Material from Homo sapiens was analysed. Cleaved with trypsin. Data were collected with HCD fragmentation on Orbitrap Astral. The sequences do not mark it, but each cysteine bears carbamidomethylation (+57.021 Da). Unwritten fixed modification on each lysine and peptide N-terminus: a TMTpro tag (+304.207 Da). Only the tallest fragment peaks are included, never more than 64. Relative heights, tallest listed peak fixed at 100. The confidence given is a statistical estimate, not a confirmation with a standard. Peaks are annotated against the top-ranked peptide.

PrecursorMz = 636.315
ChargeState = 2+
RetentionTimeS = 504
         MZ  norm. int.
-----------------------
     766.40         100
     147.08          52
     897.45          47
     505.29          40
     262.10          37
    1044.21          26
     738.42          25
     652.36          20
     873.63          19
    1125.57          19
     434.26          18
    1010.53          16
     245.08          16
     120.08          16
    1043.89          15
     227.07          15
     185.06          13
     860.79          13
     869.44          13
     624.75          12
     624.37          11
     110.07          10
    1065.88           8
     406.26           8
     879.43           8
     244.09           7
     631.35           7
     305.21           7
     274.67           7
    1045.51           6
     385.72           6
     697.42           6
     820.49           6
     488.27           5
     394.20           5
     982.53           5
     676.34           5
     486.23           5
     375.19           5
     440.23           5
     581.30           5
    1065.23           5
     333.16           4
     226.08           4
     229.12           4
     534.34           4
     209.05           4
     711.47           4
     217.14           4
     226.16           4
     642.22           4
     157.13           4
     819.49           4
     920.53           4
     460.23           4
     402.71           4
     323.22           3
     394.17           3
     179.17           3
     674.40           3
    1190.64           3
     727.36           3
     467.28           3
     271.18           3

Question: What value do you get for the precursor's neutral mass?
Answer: Multiplying (m/z − 1.00728) by 2 gives a neutral mass of 1270.615 Da.

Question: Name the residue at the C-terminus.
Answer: Q (glutamine).

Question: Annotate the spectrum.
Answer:
120.08: immonium F
147.08: y1
229.12: int(ID)
244.09: y2-H2O
245.08: y2-NH3
262.10: y2
305.21: whole tag
333.16: int(AFN)
375.19: y3
406.26: a1
434.26: b1
505.29: b2
624.37: a3
652.36: b3
766.40: b4
869.44: a5
879.43: b5-H2O
897.45: b5
982.53: a6
1010.53: b6
1125.57: b7

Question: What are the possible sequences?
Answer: EAFNMIDQ [high, 99%]